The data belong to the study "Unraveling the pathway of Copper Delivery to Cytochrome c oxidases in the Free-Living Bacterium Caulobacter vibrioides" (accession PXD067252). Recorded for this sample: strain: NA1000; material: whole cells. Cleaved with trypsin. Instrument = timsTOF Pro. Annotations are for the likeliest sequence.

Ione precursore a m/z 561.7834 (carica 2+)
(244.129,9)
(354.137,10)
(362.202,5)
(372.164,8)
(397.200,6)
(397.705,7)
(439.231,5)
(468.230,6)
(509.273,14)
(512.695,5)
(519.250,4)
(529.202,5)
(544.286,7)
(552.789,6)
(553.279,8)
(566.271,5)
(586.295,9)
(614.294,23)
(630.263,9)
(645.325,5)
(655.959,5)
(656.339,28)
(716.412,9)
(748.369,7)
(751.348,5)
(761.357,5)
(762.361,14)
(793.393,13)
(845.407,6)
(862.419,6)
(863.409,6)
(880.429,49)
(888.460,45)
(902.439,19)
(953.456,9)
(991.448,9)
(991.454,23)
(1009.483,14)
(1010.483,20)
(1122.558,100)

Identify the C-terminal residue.
K = lysine.

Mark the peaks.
{"y3 +TNK": 362.202, "y4 +F": 509.273, "y5 +F": 656.339, "y6 +H": 793.393, "y6++": 397.200, "y7 +S": 880.429, "y8 +E": 1009.483, "b5": 614.294, "b6 +F": 761.357, "b7 +T": 862.419, "y2-NH3": 244.129, "y7-NH3": 863.409, "y8-H2O": 991.454, "a5": 586.295, "parent-NH3++": 553.279, "parent": 1122.558, "int. ESH": 354.137, "int. SHF": 372.164}

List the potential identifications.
{"IESHFFTNK": "99%"}